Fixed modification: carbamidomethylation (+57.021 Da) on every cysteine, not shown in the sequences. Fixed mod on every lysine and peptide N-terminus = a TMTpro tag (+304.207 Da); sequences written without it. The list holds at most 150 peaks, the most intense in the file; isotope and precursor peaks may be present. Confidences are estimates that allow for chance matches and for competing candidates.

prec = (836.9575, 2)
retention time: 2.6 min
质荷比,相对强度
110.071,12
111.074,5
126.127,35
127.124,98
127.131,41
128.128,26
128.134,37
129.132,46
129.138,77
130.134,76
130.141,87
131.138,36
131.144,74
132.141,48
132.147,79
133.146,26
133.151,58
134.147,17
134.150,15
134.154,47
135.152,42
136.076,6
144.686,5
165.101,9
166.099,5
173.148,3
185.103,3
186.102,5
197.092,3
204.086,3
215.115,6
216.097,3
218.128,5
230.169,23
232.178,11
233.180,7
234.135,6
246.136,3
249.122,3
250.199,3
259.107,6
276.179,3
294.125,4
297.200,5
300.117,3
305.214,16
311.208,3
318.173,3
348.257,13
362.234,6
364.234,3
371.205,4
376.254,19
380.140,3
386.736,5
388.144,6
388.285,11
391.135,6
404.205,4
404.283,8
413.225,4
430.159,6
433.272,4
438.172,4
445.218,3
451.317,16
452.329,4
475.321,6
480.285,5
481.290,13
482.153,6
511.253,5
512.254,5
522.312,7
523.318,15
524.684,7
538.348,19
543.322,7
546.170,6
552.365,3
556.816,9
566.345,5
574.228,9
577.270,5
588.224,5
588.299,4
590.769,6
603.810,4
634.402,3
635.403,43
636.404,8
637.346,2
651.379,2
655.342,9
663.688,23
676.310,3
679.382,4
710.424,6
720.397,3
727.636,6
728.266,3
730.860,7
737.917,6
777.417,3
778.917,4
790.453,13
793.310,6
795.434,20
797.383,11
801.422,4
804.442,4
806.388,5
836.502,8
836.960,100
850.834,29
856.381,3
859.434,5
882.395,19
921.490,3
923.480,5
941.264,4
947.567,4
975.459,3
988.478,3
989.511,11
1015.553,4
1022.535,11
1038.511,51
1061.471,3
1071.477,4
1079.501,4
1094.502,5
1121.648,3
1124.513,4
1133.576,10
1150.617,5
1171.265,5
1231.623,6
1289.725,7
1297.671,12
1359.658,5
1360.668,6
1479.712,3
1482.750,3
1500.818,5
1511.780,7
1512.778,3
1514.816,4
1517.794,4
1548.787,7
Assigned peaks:
- 126.127: reporter ion
- 127.124: reporter ion
- 127.131: reporter ion
- 128.128: reporter ion
- 128.134: reporter ion
- 129.132: reporter ion
- 129.138: reporter ion
- 130.134: reporter ion
- 130.141: reporter ion
- 131.138: reporter ion
- 131.144: reporter ion
- 132.141: reporter ion
- 132.147: reporter ion
- 133.146: reporter ion
- 133.151: reporter ion
- 134.147: reporter ion
- 134.150: reporter ion
- 134.154: reporter ion
- 135.152: reporter ion
- 300.117: int(DPS)
- 305.214: cleaved tag
- 348.257: a1
- 376.254: b1
- 388.144: int(SGQD)
- 451.317: y1
- 523.318: b2
- 538.348: y2
- 635.403: y3
- 636.404: y3 M+1
- 651.379: b3
- 720.397: b4-H2O
- 777.417: b5-H2O
- 795.434: b5
- 836.960: precursor^2
- 923.480: b6
- 1022.535: y7
- 1038.511: b7
- 1133.576: y8-NH3
- 1150.617: y8
- 1297.671: y9
Top hit: AFQSGQDPSK 99%
PTMs: only the fixed ones
Matched intensity: 67%
Backbone bonds with an ion: 8 of 9
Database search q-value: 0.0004
From protein: Ankyrin-2 (ANK2, Q01484)
Position in protein: 1996-2005
Protein's organism: Homo sapiens
Residues whose order the peaks leave open: S4-G5

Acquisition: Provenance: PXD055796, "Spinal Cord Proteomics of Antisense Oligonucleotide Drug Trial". Taxonomy: Homo sapiens. The protease here was trypsin. Spectra from Orbitrap Astral, fragmentation method HCD.